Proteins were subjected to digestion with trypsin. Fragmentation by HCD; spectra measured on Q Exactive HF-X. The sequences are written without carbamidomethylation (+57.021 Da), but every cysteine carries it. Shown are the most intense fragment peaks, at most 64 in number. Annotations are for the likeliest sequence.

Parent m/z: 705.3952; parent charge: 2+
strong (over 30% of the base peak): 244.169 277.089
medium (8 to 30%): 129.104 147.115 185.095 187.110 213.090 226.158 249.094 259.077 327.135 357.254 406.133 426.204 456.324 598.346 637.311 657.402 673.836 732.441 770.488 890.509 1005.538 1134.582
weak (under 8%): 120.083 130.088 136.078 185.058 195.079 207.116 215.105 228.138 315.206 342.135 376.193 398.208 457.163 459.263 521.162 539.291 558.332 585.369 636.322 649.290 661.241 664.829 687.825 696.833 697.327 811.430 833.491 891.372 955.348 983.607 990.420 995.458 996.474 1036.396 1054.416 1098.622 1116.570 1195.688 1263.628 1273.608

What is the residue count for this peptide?
Residues: 14.

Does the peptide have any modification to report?
No reportable modification.

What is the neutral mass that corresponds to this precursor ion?
In daltons, 1408.776, from (m/z − 1.00728) × 2.

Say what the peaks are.
y1 at 147.115, y3 at 315.206, y5 at 459.263, y6 at 558.332, y7 at 657.402, y8 at 770.488, y10 at 983.607, y11 at 1098.622, y12 at 1195.688, y12 2+ at 598.346, b2 at 215.105, y1-H2O at 129.104, y1-NH3 at 130.088, a2 at 187.110

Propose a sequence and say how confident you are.
DVPDNVIVVGSPAK (95%)
Probable second peptide in the scan: M(ox)EEDGTFEVLPK, 2+, precursor 705.84. Ions: y2 at 244.169, b2 at 277.089, y3 at 357.254, b3 at 406.133, y4 at 456.324, b4 at 521.162, y5 at 585.369, y6 at 732.441, y7 at 833.491, y8 at 890.509, b8 at 955.348, y9 at 1005.538, b9 at 1054.416, y10 at 1134.582, y11 at 1263.628